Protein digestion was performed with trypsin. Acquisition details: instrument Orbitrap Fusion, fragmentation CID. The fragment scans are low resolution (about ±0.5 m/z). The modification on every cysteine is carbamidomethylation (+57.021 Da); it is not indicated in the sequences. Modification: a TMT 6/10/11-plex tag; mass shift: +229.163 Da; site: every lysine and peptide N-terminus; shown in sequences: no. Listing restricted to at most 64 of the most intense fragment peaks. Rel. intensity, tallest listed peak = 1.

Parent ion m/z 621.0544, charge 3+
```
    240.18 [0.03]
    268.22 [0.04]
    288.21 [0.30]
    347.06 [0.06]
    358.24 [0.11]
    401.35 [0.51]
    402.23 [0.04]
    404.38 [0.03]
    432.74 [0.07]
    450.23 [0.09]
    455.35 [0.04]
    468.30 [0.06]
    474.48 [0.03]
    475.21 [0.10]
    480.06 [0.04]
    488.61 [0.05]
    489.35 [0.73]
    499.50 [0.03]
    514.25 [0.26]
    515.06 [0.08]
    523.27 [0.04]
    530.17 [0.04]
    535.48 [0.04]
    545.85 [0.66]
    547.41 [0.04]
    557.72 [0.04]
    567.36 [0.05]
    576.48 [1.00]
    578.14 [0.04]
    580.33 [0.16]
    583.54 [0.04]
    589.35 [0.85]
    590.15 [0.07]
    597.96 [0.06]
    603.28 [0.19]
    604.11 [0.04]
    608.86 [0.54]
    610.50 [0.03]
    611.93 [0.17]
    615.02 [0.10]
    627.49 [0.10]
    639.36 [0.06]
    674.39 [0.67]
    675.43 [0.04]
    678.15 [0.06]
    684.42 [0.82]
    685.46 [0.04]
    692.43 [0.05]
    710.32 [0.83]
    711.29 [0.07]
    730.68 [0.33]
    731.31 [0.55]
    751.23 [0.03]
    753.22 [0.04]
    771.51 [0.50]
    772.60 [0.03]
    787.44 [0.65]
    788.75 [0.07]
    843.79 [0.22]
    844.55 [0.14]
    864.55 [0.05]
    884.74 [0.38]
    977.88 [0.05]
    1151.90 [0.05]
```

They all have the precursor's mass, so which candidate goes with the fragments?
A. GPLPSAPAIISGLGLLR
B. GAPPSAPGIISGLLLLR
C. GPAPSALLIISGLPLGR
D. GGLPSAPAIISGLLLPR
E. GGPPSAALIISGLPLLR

GAPPSAPGIISGLLLLR, labeled B.

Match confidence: secure, 99%
Annotated peaks: y2+ +LR 288.21 | y3+ +L 401.35 | y4+ +L 514.25 | y5+ +L 627.49 | y6+ +G 684.42 | y7+ +S 771.51 | y8+ +I 884.74 | y9++ +I 499.50 | y11+ +PG 1151.90 | y11++ 576.48 | y12++ +A 611.93 | b2+ +GA 358.24 | b3+ +P 455.35 | b5+ +PS 639.36 | b6+ +A 710.32 | b8+ +PG 864.55 | b8++ 432.74 | b9++ +I 489.35 | b10++ +I 545.85 | b11++ +S 589.35 | b13++ +GL 674.39 | b14++ +L 731.31 | b15++ +L 787.44 | b16++ +L 843.79 | y5-NH3+ 610.50 | b6-H2O+ 692.43 | b11-H2O++ 580.33 | b12-H2O++ 608.86 | y12-H2O++ or y12-NH3++ 603.28 | precursor-H2O+++ 615.02 | y3+ M+1 402.23 | y4+ M+1 515.06 | y6+ M+1 685.46 | b6+ M+1 711.29 | y7+ M+1 772.60